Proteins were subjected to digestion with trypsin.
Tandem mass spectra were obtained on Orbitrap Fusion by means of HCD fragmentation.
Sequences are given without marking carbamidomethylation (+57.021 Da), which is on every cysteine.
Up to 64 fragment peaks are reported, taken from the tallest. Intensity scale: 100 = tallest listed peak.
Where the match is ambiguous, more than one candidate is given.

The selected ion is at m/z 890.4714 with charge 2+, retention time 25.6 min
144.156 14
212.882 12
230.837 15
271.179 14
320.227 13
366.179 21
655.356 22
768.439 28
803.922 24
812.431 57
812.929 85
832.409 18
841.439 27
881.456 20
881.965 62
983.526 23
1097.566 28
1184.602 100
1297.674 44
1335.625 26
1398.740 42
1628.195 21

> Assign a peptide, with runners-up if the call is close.
VGPQTISNSQLHTELR (confidence 99%)

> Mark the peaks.
271.179 y2-NH3; 655.356 y5; 768.439 y6; 803.922 y14-NH3++; 812.431 y14++; 812.929 y14++ isotope; 832.409 y15-NH3++; 881.456 prec-H2O++; 881.965 prec-NH3++; 983.526 y8; 1097.566 y9; 1184.602 y10; 1297.674 y11; 1398.740 y12

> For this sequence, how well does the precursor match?
Calculation gives m/z 890.4710, hence an error of +0.4 ppm.